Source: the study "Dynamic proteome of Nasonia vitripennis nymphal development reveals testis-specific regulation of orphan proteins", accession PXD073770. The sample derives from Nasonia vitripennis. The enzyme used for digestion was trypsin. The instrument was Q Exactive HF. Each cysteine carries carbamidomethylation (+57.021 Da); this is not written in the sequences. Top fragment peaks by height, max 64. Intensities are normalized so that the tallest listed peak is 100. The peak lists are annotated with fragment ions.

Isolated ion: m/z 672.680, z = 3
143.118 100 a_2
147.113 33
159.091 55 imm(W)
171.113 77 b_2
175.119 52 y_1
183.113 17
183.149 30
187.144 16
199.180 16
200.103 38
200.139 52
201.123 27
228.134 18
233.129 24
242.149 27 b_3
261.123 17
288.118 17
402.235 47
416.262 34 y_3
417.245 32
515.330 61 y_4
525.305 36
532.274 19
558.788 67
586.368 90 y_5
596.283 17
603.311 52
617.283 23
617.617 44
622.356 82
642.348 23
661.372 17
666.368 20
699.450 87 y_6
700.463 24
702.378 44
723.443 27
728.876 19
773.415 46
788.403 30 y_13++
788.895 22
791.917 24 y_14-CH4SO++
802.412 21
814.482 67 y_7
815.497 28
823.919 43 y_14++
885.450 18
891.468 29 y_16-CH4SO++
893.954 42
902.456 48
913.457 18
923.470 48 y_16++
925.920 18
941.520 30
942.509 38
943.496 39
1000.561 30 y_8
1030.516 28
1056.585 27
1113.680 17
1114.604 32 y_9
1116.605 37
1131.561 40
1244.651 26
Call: AVAQAM(ox)ADKNWDLAVQLR, 0.99
Mods: oxidation on M6; Chemical formula: C87H142N26O27S; Monoisotopic mass: 2015.0258 Da; Cleavages seen: 12 of 17; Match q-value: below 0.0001; Source protein: ATP-dependent 6-phosphofructokinase (100115310, A0A7M7HAR5); Location: 360-377; Taxon: Nasonia vitripennis
Probably co-isolated: KVEGDLKLTQEAVADLER [z=3] - y_3 417.245, y_4 532.274, y_5 603.311, b_6 642.348, y_6 702.378, y_7 773.415, y_8 902.456, y_9 1030.516, y_10 1131.561, y_11 1244.651